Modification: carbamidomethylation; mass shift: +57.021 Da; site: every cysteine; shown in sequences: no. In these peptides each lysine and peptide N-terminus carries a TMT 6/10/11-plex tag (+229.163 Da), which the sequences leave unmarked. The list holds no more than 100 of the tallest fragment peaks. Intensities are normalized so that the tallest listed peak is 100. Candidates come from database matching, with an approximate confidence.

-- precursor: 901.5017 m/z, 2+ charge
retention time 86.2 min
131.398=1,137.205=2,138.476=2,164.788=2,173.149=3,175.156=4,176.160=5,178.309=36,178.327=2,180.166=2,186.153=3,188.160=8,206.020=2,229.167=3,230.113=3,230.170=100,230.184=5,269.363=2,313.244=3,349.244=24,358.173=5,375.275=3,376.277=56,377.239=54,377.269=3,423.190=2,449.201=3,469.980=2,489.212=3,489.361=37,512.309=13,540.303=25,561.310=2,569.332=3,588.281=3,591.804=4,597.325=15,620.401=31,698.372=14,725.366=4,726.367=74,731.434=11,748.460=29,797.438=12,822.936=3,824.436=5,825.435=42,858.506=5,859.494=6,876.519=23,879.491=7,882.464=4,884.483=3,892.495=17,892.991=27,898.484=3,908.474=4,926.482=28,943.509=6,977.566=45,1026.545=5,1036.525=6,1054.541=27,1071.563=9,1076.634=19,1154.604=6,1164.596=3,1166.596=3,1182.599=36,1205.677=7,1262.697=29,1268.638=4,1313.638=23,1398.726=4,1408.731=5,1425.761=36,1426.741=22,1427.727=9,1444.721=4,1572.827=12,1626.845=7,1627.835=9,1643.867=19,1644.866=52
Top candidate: FYGEVTQQMLK
ID confidence: confident, 99%
Calculated mass: 1800.9850 Da
Precursor mass error: +2.1 ppm
Explained intensity: 75%
Bonds covered: 10 of 10
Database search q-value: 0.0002
Protein: Phosphoribulokinase, chloroplastic (At1g32060, P25697)
Protein positions: 343-353
Marked peaks:
230.113 internal TQ
230.170 intact tag
349.244 a1
358.173 internal TQQ
376.277 y1
377.239 b1
449.201 internal YGEV
489.212 internal TQQM
489.361 y2
512.309 a2
540.303 b2
569.332 a3
597.325 b3
620.401 y3
698.372 a4
726.367 b4
731.434 y4-NH3
748.460 y4
797.438 a5
825.435 b5
859.494 y5-NH3
876.519 y5
892.495 p-H2O++
892.991 p-NH3++
898.484 a6
908.474 b6-H2O
926.482 b6
977.566 y6
1026.545 a7
1036.525 b7-H2O
1054.541 b7
1076.634 y7
1154.604 a8
1164.596 b8-H2O
1182.599 b8
1205.677 y8
1262.697 y9
1313.638 b9
1425.761 y10

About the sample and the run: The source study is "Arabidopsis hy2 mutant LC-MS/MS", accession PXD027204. The sample analysed here came from Arabidopsis thaliana. Experimental condition: strain: Col-4; material: seedlings; genotype: wild type; medium: half-strength Murashige and Skoog, 1% sucrose, agar; fraction: 5. Proteolysis: trypsin. The mass spectrometer used was Orbitrap Fusion Lumos, with HCD as the fragmentation method.